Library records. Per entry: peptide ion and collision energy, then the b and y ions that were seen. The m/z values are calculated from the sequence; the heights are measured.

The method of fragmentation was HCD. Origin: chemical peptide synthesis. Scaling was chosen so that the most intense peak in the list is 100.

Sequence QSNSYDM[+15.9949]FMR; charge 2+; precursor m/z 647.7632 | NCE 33
175.119;100 [y1]
216.098;3 [b2]
306.159;3 [y2]
453.228;2 [y3]
600.263;3 [y4]
715.290;7 [y5]
878.354;4 [y6]
965.386;3 [y7]
1079.428;2 [y8]

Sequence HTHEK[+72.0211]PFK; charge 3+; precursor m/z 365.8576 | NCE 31
147.113;57 [y1]
188.590;19 [b3(2+)]
196.121;9 [y3(2+)]
239.114;17 [b2]
294.181;27 [y2]
353.169;100 [b5(2+)]
360.700;2 [y5(2+)]
376.173;14 [b3]
391.234;62 [y3]
401.696;29 [b6(2+)]
429.229;7 [y6(2+)]
475.230;6 [b7(2+)]
479.753;14 [y7(2+)]
505.215;10 [b4]
591.350;11 [y4]
705.331;34 [b5]
720.393;14 [y5]

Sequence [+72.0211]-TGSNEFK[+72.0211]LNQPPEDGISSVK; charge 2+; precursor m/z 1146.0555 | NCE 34
147.113;7 [y1]
231.098;3 [b2]
246.181;2 [y2]
318.130;4 [b3]
333.213;4 [y3]
420.245;12 [y4]
432.173;8 [b4]
533.329;2 [y5]
561.215;61 [b5]
590.351;21 [y6]
705.378;8 [y7]
708.284;15 [b6]
834.420;3 [y8]
908.400;5 [b7]
931.473;16 [y9]
1028.526;100 [y10]
1156.584;2 [y11]
1263.585;2 [b10]
1270.627;14 [y12]
1383.711;7 [y13]
1583.828;3 [y14]

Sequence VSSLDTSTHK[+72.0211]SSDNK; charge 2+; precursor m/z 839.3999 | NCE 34
147.113;32 [y1]
187.108;30 [b2]
261.156;100 [y2]
274.140;21 [b3]
376.183;12 [y3]
387.224;7 [b4]
463.215;21 [y4]
494.738;8 [y8(2+)]
502.251;9 [b5]
550.247;70 [y5]
588.778;16 [y10(2+)]
646.292;24 [y11(2+)]
702.834;23 [y12(2+)]
746.350;35 [y13(2+)]
750.363;68 [y6]
789.866;62 [y14(2+)]
887.422;71 [y7]
928.437;14 [b9]
988.469;46 [y8]
1075.501;66 [y9]
1128.553;22 [b10]
1176.549;63 [y10]
1215.585;14 [b11]
1291.576;100 [y11]
1404.660;16 [y12]
1417.644;38 [b13]
1491.692;21 [y13]
1531.687;11 [b14]
1578.724;10 [y14]